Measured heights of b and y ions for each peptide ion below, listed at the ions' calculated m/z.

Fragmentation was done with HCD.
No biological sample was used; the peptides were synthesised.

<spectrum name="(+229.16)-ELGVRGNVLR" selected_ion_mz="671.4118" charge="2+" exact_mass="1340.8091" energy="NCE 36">
<peak_mz>175.1190 288.2030 359.2128 387.2714 392.7476 407.2563 435.7670 472.2969 478.2798 492.3091 501.3144 527.8140 529.3184 558.3358 584.3560 628.3867 714.4370 784.4879 870.5268 955.5522 983.6109 1054.6206 1167.7047</peak_mz>
<height>100 7 25 3 4 2 4 8 4 58 3 8 8 18 20 12 4 6 4 3 7 11 49</height>
<ann>"y1" "y2" "b1" "y3" "b5^2" "y7^2" "y8^2" "b2" "b7^2" "y9^2" "y4" "b8^2" "b3" "y5" "b9^2" "b4" "y6" "b5" "y8" "b7" "y9" "b8" "b9"</ann>
</spectrum>

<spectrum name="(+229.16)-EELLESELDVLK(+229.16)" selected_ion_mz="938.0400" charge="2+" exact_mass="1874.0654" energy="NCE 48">
<peak_mz>359.2128 376.2757 488.2554 489.3598 588.4282 601.3395 703.4551 714.4235 816.5392 843.4661 930.4982 1059.5408 1287.6517</peak_mz>
<height>66 36 100 14 9 39 2 16 1 12 4 3 2</height>
<ann>"b1" "y1" "b2" "y2" "y3" "b3" "y4" "b4" "y5" "b5" "b6" "b7" "b9"</ann>
</spectrum>

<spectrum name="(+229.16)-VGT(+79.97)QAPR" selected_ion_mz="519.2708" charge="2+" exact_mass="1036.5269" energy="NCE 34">
<peak_mz>175.1190 272.1717 329.2386 343.2088 386.2601 471.2674 567.2741 695.3327 766.3698</peak_mz>
<height>35 100 19 19 8 64 6 6 28</height>
<ann>"y1" "y2" "b1" "y3" "b2" "y4" "b3" "b4" "b5"</ann>
</spectrum>

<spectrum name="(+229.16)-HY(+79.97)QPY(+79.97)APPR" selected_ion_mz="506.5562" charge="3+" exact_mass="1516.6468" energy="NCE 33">
<peak_mz>175.1190 272.1717 305.6330 367.2291 369.2245 369.6623 390.6757 418.1887 440.2616 539.7036 575.2221 610.2588 683.2913 738.3174 780.3440</peak_mz>
<height>11 4 6 16 25 49 100 4 24 10 4 13 10 33 31</height>
<ann>"y1" "y2" "b2^2" "b1" "y3" "b3^2" "y6^2" "b4^2" "y4" "b5^2" "b6^2" "b2" "y5" "b3" "y6"</ann>
</spectrum>

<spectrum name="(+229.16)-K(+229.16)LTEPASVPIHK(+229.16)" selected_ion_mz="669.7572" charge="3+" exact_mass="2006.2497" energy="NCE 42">
<peak_mz>257.1710 294.2177 313.7130 350.7597 362.2394 376.2757 401.2836 465.8049 513.3347 514.3312 549.8498 587.4281 593.3658 626.4187 642.9000 700.5121 723.4715 801.5599 822.5399 909.5719 930.6024 1027.6552 1077.6617 1098.6923 1185.7244 1284.7927</peak_mz>
<height>79 7 12 10 22 95 21 58 100 73 60 24 59 17 9 11 84 9 2 3 28 2 6 7 13 4</height>
<ann>"y2^2" "b1^2" "y3^2" "b2^2" "y4^2" "y1" "b3^2" "b4^2" "y2" "b5^2" "b6^2" "b1" "b7^2" "y3" "b8^2" "b2" "y4" "b3" "y5" "y6" "b4" "b5" "y8" "b6" "b7" "b8"</ann>
</spectrum>

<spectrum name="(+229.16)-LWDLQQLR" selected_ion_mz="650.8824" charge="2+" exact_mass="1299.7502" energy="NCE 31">
<peak_mz>175.1190 288.2030 343.2543 416.2616 529.3336 544.3202 644.3605 657.4042 757.4446 772.4312 885.5032 958.5105 1013.5618 1126.6458</peak_mz>
<height>37 4 42 3 10 4 100 89 18 13 19 34 18 11</height>
<ann>"y1" "y2" "b1" "y3" "b2" "y4" "b3" "y5" "b4" "y6" "b5" "y7" "b6" "b7"</ann>
</spectrum>

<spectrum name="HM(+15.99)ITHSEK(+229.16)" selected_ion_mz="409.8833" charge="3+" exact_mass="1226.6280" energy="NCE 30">
<peak_mz>285.1016 318.6497 362.1658 365.2083 376.2757 398.1856 415.7321 472.2741 499.2333 505.3183 545.7919 592.3503 729.4092</peak_mz>
<height>12 13 6 34 58 5 8 10 15 48 19 100 9</height>
<ann>"b2" "b5^2" "b6^2" "y4^2" "y1" "b3" "y5^2" "y6^2" "b4" "y2" "y7^2" "y3" "y4"</ann>
</spectrum>

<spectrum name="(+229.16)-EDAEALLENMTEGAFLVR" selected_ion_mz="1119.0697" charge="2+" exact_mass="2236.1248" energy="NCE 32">
<peak_mz>175.1190 359.2128 474.2397 545.2769 662.3984 674.3195 745.3566 858.4406 892.4887 971.5247 1100.5673 1137.5721 1214.6102 1266.6147 1379.6987 1492.7828 1763.8997</peak_mz>
<height>33 33 100 22 44 67 56 67 11 44 22 33 11 22 22 11 11</height>
<ann>"y1" "b1" "b2" "b3" "y6" "b4" "b5" "b6" "y8" "b7" "b8" "y10" "b9" "y11" "y12" "y13" "y16"</ann>
</spectrum>

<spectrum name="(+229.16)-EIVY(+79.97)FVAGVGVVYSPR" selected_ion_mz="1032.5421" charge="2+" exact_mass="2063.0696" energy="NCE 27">
<peak_mz>175.1190 272.1717 359.2128 472.2969 522.2671 571.3653 621.3355 777.4254 814.3950 876.4938 933.5153 961.4634 1004.5524 1060.5317 1103.6207 1131.5688 1188.5903 1250.6892 1287.6588 1493.7189 1592.7872 1705.8713</peak_mz>
<height>8 36 100 61 24 39 33 62 23 15 47 13 48 34 16 50 13 18 33 24 36 35</height>
<ann>"y1" "y2" "b1" "b2" "y4" "b3" "y5" "y7" "b4" "y8" "y9" "b5" "y10" "b6" "y11" "b7" "b8" "y12" "b9" "y13" "y14" "y15"</ann>
</spectrum>

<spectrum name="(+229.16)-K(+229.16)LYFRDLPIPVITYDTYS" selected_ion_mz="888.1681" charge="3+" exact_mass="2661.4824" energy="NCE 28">
<peak_mz>269.1132 370.1609 485.1878 641.3896 648.2512 697.9316 746.4580 749.2988 803.0001 851.5264 901.0607 957.6027 1008.1265 1058.5040 1089.6582 1147.1716 1197.6956</peak_mz>
<height>31 5 4 22 4 7 7 4 100 3 58 81 42 9 16 42 50</height>
<ann>"y2" "y3" "y4" "b6^2" "y5" "b7^2" "b8^2" "y6" "b9^2" "b10^2" "b11^2" "b12^2" "b13^2" "y9" "b14^2" "b15^2" "b16^2"</ann>
</spectrum>

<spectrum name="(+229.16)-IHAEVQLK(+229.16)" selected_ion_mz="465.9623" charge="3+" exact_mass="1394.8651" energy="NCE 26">
<peak_mz>240.6602 245.1835 276.1788 309.2128 340.7001 343.2543 358.7470 376.2757 390.2343 454.2636 480.3132 489.3598 510.8056 551.3503 617.4184 680.3929 716.4868 779.4613 845.5294 907.5199</peak_mz>
<height>13 2 14 5 100 3 5 50 46 57 19 71 6 9 47 31 15 20 2 3</height>
<ann>"b2^2" "y2^2" "b3^2" "y3^2" "b4^2" "b1" "y4^2" "y1" "b5^2" "b6^2" "b2" "y2" "b7^2" "b3" "y3" "b4" "y4" "b5" "y5" "b6"</ann>
</spectrum>

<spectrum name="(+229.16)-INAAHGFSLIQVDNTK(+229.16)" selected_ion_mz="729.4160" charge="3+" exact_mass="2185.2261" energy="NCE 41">
<peak_mz>343.2543 368.7188 376.2757 397.2296 457.2972 470.7637 477.3234 514.2798 528.3343 570.8218 591.3663 599.3714 627.3638 706.3933 736.4304 793.4518 805.4617 933.5203 940.5202 1027.5522 1046.6044 1140.6364</peak_mz>
<height>13 56 28 97 12 24 14 35 34 5 28 100 2 23 12 7 16 9 3 3 4 1</height>
<ann>"b1" "b5^2" "y1" "b6^2" "b2" "b7^2" "y2" "b8^2" "b3" "b9^2" "y3" "b4" "b10^2" "y4" "b5" "b6" "y5" "y6" "b7" "b8" "y7" "b9"</ann>
</spectrum>

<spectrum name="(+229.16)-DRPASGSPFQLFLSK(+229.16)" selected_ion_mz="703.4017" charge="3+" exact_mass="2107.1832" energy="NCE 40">
<peak_mz>251.1528 345.1971 376.2757 378.7137 407.2245 450.7405 463.3078 499.2668 501.2982 572.8011 576.3918 636.8303 693.3724 723.4603 756.4202 766.9066 813.4417 823.4486 836.5443 900.4736 964.6029 1111.6713 1144.5948 1272.6534</peak_mz>
<height>2 11 44 2 5 19 100 15 8 26 61 84 15 52 2 3 5 1 21 17 4 2 16 9</height>
<ann>"b2^2" "b1" "y1" "b5^2" "b6^2" "b7^2" "y2" "b8^2" "b2" "b9^2" "y3" "b10^2" "b11^2" "y4" "b5" "b12^2" "b6" "b13^2" "y5" "b7" "y6" "y7" "b9" "b10"</ann>
</spectrum>